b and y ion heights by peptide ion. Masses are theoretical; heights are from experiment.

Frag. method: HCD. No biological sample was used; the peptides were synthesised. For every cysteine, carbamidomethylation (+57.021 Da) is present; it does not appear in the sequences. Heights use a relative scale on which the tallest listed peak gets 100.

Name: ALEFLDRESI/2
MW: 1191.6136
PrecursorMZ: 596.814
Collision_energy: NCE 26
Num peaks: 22
132.102 13 y1
185.128 71 b2
219.134 15 y2
314.171 35 b3
348.177 1 y3
366.698 3 y6++
440.232 3 y7++
461.239 14 b4
487.751 3 b8++
504.278 12 y4
504.753 8 y8++
531.267 5 b9++
561.295 5 y9++
574.324 4 b5
619.305 52 y5
732.389 62 y6
845.452 6 b7
879.457 100 y7
974.494 19 b8
1008.500 100 y8
1061.526 16 b9
1121.584 2 y9

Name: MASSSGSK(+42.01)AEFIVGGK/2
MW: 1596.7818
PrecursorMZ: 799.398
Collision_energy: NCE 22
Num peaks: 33
147.113 5 y1
203.085 22 b2
204.134 8 y2
261.156 92 y3
290.117 14 b3
360.224 57 y4
377.149 14 b4
464.181 11 b5
473.308 22 y5
521.202 4 b6
567.811 3 y11++
608.234 3 b7
611.327 13 y12++
620.377 31 y6
654.843 29 y13++
698.359 100 y14++
733.878 21 y15++
749.419 32 y7
778.340 13 b8
820.456 59 y8
849.377 12 b9
978.420 14 b10
990.562 31 y9
1077.594 37 y10
1125.488 14 b11
1134.615 72 y11
1221.647 52 y12
1238.572 25 b12
1308.679 26 y13
1337.641 29 b13
1394.662 3 b14
1395.711 25 y14
1451.683 3 b15

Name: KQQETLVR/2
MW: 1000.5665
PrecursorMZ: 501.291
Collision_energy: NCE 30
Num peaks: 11
175.119 62 y1
257.161 11 b2
274.187 9 y2
387.271 7 y3
437.243 7 y7++
488.319 18 y4
617.362 24 y5
728.394 16 b6
745.420 100 y6
827.462 8 b7
873.479 91 y7

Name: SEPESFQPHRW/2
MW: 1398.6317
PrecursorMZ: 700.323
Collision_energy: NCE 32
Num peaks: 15
205.097 1 y1
217.082 17 b2
314.135 19 b3
361.198 15 y2
479.238 8 y7++
498.257 6 y3
543.759 4 y8++
592.286 95 y9++
595.310 100 y4
598.278 2 b10++
723.369 21 y5
870.437 22 y6
957.469 56 y7
1086.512 21 y8
1183.564 36 y9

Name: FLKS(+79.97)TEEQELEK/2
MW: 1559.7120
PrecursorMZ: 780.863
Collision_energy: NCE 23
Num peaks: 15
147.113 19 y1
261.160 18 b2
276.155 21 y2
389.255 33 b3
646.341 21 y5
650.787 100 y10++
707.329 25 y11++
775.383 45 y6
786.343 19 b6
904.426 15 y7
915.386 17 b7
1005.474 18 y8
1172.472 70 y9
1285.571 16 b10
1414.614 25 b11

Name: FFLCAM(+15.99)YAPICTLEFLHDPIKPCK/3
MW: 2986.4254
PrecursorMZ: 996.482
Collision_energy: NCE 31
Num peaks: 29
147.113 4 y1
295.144 74 b2
307.143 11 y2
404.196 100 y3
408.228 14 b3
497.761 3 y8++
532.291 21 y4
554.303 3 y9++
568.259 3 b4
627.837 3 y10++
742.428 54 y6
786.331 3 b6
857.455 13 y7
879.439 7 y14++
949.395 2 b7
984.508 49 y16++
994.514 16 y8
1020.026 18 y17++
1101.558 10 y18++
1107.598 28 y9
1175.076 4 y19++
1210.594 7 y20++
1254.666 11 y10
1290.609 4 y21++
1383.709 7 y11
1496.793 4 y12
1597.841 4 y13
1757.871 4 y14
1968.008 8 y16

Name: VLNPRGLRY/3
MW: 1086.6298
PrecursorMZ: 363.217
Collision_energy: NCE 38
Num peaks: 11
182.081 19 y1
213.160 10 b2
332.698 3 y5++
338.182 13 y2
381.224 67 y6++
438.246 64 y7++
451.266 8 y3
494.788 100 y8++
508.288 76 y4
580.357 4 b5
761.442 3 y6

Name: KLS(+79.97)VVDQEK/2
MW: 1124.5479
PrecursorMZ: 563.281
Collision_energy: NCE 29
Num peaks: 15
147.113 73 y1
242.186 100 b2
276.155 25 y2
404.214 48 y3
409.185 10 b3
508.253 4 b4
519.241 58 y4
607.321 15 b5
618.309 58 y5
717.378 69 y6
722.348 40 b6
850.407 17 b7
884.376 56 y7
979.450 17 b8
997.460 17 y8

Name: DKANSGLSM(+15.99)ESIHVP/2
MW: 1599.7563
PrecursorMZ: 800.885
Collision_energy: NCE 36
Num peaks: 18
116.071 47 y1
215.139 49 y2
244.129 100 b2
315.166 94 b3
352.198 44 y3
429.209 39 b4
465.282 9 y4
516.241 29 b5
568.748 13 b11++
573.263 13 b6
686.347 53 b7
693.820 91 b13++
773.379 22 b8
915.424 14 y8
920.414 14 b9
1049.457 18 b10
1136.489 42 b11
1249.573 68 b12

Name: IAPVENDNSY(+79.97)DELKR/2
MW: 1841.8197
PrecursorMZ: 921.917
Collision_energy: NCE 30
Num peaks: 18
175.119 7 y1
185.128 1 b2
282.181 2 b3
303.214 1 y2
416.298 2 y3
545.341 5 y4
731.796 10 y11++
781.330 7 y12++
829.857 100 y13++
865.375 14 y14++
903.397 4 y6
990.429 7 y7
1104.472 11 y8
1219.499 5 y9
1333.542 14 y10
1427.536 2 b12
1462.585 7 y11
1658.706 2 y13

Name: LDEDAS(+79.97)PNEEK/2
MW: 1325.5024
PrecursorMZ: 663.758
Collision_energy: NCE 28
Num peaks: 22
147.113 14 y1
229.118 100 b2
276.155 22 y2
358.161 26 b3
405.198 9 y3
427.668 2 y7++
473.188 25 b4
485.182 2 y8++
519.241 6 y4
544.225 11 b5
549.703 19 y9++
607.216 9 y10++
616.294 75 y5
711.223 1 b6
783.292 41 y6
854.329 42 y7
922.319 2 b8
969.356 52 y8
1051.362 3 b9
1098.399 42 y9
1180.404 2 b10
1213.426 44 y10

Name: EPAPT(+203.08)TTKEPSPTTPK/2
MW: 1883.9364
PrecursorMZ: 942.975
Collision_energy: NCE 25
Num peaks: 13
244.166 68 y2
298.140 7 b3
543.314 12 y5
720.349 9 b12++
727.398 67 y7
794.409 100 y13++
829.928 40 y14++
856.441 29 y8
878.454 46 y15++
984.536 9 y9
1085.584 20 y10
1158.552 11 b9
1186.631 8 y11